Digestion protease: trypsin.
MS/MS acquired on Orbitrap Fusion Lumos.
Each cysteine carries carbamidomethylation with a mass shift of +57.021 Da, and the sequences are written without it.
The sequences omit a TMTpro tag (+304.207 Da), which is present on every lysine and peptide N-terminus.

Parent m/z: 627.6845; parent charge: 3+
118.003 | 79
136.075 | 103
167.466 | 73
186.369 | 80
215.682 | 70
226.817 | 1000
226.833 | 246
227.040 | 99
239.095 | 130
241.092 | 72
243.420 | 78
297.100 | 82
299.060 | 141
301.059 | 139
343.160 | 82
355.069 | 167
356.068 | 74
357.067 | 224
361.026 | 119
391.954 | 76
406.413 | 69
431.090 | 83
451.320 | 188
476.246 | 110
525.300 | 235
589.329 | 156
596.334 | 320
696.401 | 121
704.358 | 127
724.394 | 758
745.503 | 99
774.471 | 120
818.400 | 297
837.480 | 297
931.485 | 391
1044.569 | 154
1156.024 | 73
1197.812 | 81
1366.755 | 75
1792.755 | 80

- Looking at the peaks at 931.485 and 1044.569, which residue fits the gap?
  Delta = 113.084; match: leucine or isoleucine (L/I) (residue mass 113.084).

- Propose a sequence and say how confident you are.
  1. YGAQIIINDITAER (prob. 99%)

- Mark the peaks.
  476.25 -> y4 | 589.33 -> y5 +I | 704.36 -> y6 +D | 818.40 -> y7 +N | 931.49 -> y8 +I | 1044.57 -> y9 +I | 525.30 -> b2 +YG | 596.33 -> b3 +A | 724.39 -> b4 +Q | 837.48 -> b5 +I | 696.40 -> a4 | 343.16 -> internal IND | 136.08 -> imm(Y)